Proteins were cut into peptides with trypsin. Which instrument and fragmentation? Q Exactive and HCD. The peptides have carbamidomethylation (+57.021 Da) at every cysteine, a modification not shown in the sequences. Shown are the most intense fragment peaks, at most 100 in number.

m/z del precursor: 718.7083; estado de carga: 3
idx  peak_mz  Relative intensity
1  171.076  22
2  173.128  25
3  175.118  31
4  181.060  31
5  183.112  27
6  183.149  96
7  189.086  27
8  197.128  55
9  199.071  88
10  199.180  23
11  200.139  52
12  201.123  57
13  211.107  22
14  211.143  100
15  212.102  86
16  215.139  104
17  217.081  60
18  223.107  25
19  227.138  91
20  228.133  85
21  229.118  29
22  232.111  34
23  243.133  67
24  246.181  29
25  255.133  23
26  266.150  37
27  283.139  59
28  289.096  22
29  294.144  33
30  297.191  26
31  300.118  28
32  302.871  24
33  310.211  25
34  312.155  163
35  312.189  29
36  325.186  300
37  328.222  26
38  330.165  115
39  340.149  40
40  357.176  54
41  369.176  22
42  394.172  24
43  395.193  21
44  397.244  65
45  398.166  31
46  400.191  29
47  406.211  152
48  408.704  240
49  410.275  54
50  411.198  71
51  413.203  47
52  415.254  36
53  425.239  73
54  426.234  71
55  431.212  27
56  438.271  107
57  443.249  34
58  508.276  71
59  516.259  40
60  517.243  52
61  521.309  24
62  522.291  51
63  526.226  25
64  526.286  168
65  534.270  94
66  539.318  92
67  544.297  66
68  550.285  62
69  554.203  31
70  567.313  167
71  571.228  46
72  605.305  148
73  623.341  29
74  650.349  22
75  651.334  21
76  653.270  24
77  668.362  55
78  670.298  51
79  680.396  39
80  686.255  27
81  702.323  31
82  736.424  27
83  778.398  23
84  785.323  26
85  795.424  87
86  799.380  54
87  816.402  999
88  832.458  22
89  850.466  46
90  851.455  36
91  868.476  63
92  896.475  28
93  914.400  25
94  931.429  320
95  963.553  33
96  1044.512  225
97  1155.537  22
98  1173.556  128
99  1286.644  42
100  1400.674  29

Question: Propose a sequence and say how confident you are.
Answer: ESLLTPLNLEIDPNAQCVK
Est. probability: 99%

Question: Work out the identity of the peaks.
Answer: SL-CO internal at 173.13, SL-H2O internal at 183.11, PL-CO internal at 183.15, a(2) at 189.09, LT-H2O internal at 197.13, b(2)-H2O at 199.07, LN-CO internal at 200.14, SL internal at 201.12, PL internal at 211.14, PN internal at 212.10, LT internal at 215.14, b(2) at 217.08, LN internal at 228.13, ID internal at 229.12, LE internal at 243.13, y(2) at 246.18, PNA internal at 283.14, QC internal at 289.10, LLT-H2O internal at 310.21, b(3)-H2O at 312.16, LTP internal at 312.19, PLN internal at 325.19, LLT internal at 328.22, b(3) at 330.17, NLE internal at 357.18, DPNA internal at 398.17, y(7)-NH3^2 at 400.19, y(3) at 406.21, y(7)^2 at 408.70, PNAQ internal at 411.20, a(4) at 415.25, b(4)-H2O at 425.24, TPLN internal at 426.23, PLNL internal at 438.27, b(4) at 443.25, y(4)-H2O at 516.26, y(4)-NH3 at 517.24, b(5)-H2O at 526.29, y(4) at 534.27, b(5) at 544.30, PLNLE internal at 567.31, PNAQC internal at 571.23, y(5) at 605.31, b(6)-H2O at 623.34, PNAQCV internal at 670.30, PLNLEI internal at 680.40, y(6)-NH3 at 702.32, b(7)-H2O at 736.42, y(7)-NH3 at 799.38, y(7) at 816.40, b(8)-H2O at 850.47, b(8)-NH3 at 851.46, b(8) at 868.48, y(8)-NH3 at 914.40, y(8) at 931.43, b(9)-H2O at 963.55, y(9) at 1044.51, y(10)-H2O at 1155.54, y(10) at 1173.56, y(11) at 1286.64, y(12) at 1400.67